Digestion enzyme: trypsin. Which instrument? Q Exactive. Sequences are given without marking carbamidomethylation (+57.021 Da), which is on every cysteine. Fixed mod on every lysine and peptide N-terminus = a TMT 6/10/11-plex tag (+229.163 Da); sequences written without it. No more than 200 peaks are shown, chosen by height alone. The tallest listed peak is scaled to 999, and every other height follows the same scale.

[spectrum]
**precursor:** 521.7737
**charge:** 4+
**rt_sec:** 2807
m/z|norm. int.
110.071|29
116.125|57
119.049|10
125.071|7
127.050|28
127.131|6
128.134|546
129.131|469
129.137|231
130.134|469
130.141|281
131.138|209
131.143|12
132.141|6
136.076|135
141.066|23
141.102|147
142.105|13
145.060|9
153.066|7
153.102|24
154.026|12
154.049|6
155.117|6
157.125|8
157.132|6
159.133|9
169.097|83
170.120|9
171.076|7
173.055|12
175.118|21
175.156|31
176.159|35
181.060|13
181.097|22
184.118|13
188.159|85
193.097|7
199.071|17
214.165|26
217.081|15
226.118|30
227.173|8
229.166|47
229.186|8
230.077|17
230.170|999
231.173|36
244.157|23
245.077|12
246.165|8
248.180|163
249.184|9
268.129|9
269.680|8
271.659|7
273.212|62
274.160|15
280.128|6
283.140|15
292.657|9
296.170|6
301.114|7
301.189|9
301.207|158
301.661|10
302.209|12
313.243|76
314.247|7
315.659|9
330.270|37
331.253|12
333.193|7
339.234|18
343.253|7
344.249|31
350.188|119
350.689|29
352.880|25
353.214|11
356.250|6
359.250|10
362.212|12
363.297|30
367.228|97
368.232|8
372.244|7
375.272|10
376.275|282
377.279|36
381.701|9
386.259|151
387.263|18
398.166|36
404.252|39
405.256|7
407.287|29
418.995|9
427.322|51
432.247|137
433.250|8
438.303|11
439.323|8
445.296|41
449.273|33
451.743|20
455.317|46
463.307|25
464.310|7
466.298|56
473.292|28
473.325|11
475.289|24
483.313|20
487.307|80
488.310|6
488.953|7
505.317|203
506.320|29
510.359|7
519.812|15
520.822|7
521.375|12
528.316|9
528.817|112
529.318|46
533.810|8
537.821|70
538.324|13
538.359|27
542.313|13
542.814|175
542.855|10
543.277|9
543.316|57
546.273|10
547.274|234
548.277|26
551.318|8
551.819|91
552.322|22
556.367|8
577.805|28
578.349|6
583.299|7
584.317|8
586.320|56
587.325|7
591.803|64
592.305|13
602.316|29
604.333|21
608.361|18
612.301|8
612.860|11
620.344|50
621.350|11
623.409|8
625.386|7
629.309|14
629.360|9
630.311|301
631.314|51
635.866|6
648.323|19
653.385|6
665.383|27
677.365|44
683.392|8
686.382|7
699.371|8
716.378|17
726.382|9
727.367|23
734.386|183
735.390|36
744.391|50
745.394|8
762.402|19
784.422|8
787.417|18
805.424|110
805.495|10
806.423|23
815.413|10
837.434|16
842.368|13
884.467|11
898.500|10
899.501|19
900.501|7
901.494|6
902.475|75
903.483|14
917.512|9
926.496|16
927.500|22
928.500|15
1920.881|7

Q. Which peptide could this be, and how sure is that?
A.
#1 AMDT[Phospho]PKPAGGDEK - high

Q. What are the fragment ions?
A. 127.131 reporter, 128.134 reporter, 129.131 reporter, 129.137 reporter, 130.134 reporter, 130.141 reporter, 131.138 reporter, 131.143 reporter, 132.141 reporter 13C, 226.118 internal PAG, 230.077 internal GGD, 230.170 tag ion, 231.173 tag ion 13C, 244.157 y2-H2O^2, 273.212 a1, 283.140 internal PAGG, 301.114 internal AGGD, 301.207 b1, 302.209 b1 13C, 359.250 y1-NH3, 376.275 y1, 377.279 y1 13C, 398.166 internal PAGGD, 404.252 a2, 405.256 a2 13C, 432.247 b2, 433.250 b2 13C, 451.743 y7^2, 487.307 y2-H2O, 488.310 y2-H2O 13C, 505.317 y2, 506.320 y2 13C, 542.814 b6-H3PO4^2, 543.316 b6-H3PO4^2 13C, 547.274 b3, 548.277 b3 13C, 591.803 b6^2, 592.305 b6^2 13C, 620.344 y3, 621.350 y3 13C, 623.409 internal PKPA, 630.311 b4-H3PO4, 631.314 b4-H3PO4 13C, 677.365 y4, 716.378 y5-H2O, 727.367 b5-H3PO4, 734.386 y5, 735.390 y5 13C, 787.417 y6-H2O, 805.424 y6, 806.423 y6 13C, 884.467 y7-H2O, 902.475 y7, 903.483 y7 13C

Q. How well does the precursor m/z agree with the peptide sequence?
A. The error is +1.3 ppm, given a calculated m/z of 521.7730.